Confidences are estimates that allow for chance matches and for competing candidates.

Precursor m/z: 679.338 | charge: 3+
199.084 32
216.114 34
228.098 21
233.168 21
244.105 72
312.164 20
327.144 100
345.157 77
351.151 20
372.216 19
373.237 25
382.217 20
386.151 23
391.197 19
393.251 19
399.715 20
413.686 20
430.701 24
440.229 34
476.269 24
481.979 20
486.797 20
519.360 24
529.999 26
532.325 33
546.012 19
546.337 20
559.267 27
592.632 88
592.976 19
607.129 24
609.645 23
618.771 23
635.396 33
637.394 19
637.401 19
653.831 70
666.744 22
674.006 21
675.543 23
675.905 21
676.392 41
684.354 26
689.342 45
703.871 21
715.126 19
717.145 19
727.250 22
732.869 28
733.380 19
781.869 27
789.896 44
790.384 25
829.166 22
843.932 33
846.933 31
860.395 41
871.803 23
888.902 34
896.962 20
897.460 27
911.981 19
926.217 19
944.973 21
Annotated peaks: 860.395 = y8 | 430.701 = y8++ | 653.831 = y12++ | 689.342 = y13++ | 732.869 = y14++ | 789.896 = y15++ | 896.962 = y17++ | 244.105 = b2 | 345.157 = b3 | 327.144 = b3-H2O | 440.229 = b4-H2O | 216.114 = a2 | 897.460 = y17++ isotope
Ranking:
1. GWTLNSAGYLLGPHAIDNH (90%)
Bonds covered: 7 of 18 | Source protein: Galanin peptides (Gal, P47212) | Protein's organism: Mus musculus | Order not shown by the fragments: G1-W2, G8-L11, G12-H19

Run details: Source species: Mus musculus. Sample conditions: material: hippocampus; extract: endogenous peptide extract. These are peptides measured without any protease digest. Data acquired on timsTOF HT.